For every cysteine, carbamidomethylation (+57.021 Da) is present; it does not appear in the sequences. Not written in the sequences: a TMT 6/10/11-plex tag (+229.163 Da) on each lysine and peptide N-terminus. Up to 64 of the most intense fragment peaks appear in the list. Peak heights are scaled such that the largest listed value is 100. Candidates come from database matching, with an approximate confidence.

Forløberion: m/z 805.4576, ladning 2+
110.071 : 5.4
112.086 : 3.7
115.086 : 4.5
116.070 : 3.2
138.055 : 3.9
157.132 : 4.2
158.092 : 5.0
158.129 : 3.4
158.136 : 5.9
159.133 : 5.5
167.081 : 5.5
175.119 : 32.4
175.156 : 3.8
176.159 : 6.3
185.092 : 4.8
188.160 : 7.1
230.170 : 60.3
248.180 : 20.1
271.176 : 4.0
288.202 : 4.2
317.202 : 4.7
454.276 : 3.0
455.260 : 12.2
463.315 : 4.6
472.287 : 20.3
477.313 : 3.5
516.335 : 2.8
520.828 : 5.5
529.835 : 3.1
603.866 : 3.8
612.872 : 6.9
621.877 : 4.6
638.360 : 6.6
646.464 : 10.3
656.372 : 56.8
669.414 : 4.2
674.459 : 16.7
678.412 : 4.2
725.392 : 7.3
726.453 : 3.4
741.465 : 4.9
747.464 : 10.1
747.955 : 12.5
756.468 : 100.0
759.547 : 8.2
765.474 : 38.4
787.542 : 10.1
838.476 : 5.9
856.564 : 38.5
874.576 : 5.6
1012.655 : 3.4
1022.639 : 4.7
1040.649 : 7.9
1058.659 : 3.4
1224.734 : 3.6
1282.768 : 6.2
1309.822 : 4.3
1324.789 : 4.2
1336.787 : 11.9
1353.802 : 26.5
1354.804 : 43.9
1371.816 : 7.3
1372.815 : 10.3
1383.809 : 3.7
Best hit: SKLS(ph)PSPSLR
Confidence: 0.95
Alternative assignments: SKLSPS(ph)PSLR 0.05
PTMs: phosphorylation on S4
Formula: C62[13C]8H123N16[15N]2O22P
Theoretical neutral mass: 1608.9006 Da
Intensity explained: 60%
Bond coverage: 7 of 9
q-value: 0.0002
Protein match: Zinc finger CCCH domain-containing protein 13 (ZC3H13, Q5T200)
Protein positions: 204-213
Neutral mass: 1608.901 Da
Residues whose order the peaks leave open: P5-S6, P7-S8
Fragment assignments (best match):
ion	m/z
y1	175.119
y2	288.202
y4	472.287
y6	656.372
b1	317.202
b2	674.459
b3	787.542
y1-NH3	158.092
y2-NH3	271.176
y4-H2O	454.276
y4-NH3	455.260
y6-H2O	638.360
y7-H3PO4	725.392
y8-H3PO4	838.476
b4-H3PO4	856.564
b5-H3PO4++	477.313
b6-H3PO4	1040.649
b6-H3PO4++	520.828
b8-H3PO4	1224.734
b8-H3PO4++	612.872
b9-H3PO4++	669.414
a2	646.464
a3	759.547
precursor-H3PO4++	756.468
internal PS-H2O	167.081
internal PS	185.092
Imm-R-NH3	112.086
intact tag	230.170

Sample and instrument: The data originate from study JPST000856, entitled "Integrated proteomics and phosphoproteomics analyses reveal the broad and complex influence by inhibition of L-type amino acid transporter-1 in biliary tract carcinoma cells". The sample is from Homo sapiens. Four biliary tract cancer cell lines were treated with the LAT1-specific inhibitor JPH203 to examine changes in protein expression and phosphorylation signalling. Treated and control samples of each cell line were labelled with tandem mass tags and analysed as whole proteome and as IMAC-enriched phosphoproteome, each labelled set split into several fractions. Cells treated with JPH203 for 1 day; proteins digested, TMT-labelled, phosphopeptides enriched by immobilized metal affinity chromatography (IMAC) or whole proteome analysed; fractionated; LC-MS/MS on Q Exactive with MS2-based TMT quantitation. Conditions of this sample: strain: KKU-213; material: biliary tract cancer cells; extract: IMAC phosphopeptide enrichment. The peptides come from proteins digested with trypsin. Analysis was carried out on Q Exactive.